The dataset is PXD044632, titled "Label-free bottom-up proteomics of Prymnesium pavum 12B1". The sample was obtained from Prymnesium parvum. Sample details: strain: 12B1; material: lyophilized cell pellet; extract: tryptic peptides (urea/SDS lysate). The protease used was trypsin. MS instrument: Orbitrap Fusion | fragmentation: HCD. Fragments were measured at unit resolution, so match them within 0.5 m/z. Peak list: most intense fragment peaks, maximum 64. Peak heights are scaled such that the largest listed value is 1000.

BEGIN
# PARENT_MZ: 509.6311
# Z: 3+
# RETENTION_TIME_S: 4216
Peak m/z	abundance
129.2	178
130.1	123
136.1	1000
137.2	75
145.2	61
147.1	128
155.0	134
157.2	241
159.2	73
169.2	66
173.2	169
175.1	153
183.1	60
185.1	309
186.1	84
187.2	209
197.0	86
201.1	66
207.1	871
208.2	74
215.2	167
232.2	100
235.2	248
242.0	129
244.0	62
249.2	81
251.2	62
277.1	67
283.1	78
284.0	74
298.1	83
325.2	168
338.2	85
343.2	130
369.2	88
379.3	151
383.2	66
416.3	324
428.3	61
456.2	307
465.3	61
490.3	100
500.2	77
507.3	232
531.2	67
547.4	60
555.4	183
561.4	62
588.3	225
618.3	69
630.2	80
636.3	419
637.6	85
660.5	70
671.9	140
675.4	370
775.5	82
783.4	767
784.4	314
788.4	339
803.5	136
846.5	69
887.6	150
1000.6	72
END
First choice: LAPGSTLVLSGDLRK, 0.99
Mods: none
Formula: C67H119N19O21
Precursor mass error: -7.4 ppm
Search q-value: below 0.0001
Residues the ladder does not order: L1-A2, P3-T6, L13-R14
What each peak is:
  129.2 y1-H2O
  147.1 y1
  157.2 a2
  185.1 b2
  338.2 y6(2+)
  416.3 y3
  531.2 y4
  547.4 b12-H2O(2+)
  588.3 y5
  671.9 y13(2+)
  675.4 y6
  788.4 y7
  887.6 y8
  1000.6 y9